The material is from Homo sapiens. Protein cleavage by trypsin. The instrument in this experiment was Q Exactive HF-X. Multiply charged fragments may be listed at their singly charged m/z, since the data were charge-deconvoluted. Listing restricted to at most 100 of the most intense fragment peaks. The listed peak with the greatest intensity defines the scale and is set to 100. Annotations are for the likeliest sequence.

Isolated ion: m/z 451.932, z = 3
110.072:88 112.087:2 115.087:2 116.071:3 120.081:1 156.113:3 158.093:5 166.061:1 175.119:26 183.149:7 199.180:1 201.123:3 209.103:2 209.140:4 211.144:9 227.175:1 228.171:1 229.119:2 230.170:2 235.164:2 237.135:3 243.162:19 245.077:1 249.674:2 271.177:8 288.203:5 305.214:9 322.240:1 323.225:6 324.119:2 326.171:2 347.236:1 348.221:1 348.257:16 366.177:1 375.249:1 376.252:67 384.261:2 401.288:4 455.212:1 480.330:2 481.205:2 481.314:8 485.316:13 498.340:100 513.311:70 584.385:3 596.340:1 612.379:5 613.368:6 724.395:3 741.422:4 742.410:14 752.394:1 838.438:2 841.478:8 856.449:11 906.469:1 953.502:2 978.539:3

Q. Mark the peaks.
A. 175.119 (y1 +R) | 288.203 (y2 +L) | 401.288 (y3 +L) | 498.340 (y4 +P) | 249.674 (y4^2+) | 613.368 (y5 +D) | 742.410 (y6 +E) | 841.478 (y7 +V) | 978.539 (y8 +H) | 376.252 (b1 +(tmtpro)-A) | 513.311 (b2 +H) | 612.379 (b3 +V) | 741.422 (b4 +E) | 856.449 (b5 +D) | 953.502 (b6 +P) | 158.093 (y1-17) | 271.177 (y2-17) | 384.261 (y3-17) | 480.330 (y4-18) | 481.314 (y4-17) | 596.340 (y5-17) | 724.395 (y6-18) | 838.438 (b5-18) | 348.257 (a1) | 485.316 (a2) | 584.385 (a3) | 183.149 (int PL-28) | 199.180 (int LL-28) | 201.123 (int VE-28) | 209.140 (int HV-28) | 211.144 (int PL) | 227.175 (int LL) | 229.119 (int VE) | 237.135 (int HV) | 245.077 (int ED) | 326.171 (int DPL) | 366.177 (int HVE) | 455.212 (int EDPL) | 481.205 (int HVED) | 110.072 (H immonium) | 112.087 (R-17 immonium) | 305.214 (whole tag)

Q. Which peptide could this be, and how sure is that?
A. (tmtpro)-AHVEDPLLR
Chance of being right: 0.99

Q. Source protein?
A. A-kinase anchor protein 6 (AKAP6, Q13023), residues 1492 to 1500.

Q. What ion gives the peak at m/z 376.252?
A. m/z 376.252 represents b1, namely the first residue (A), charge 1+.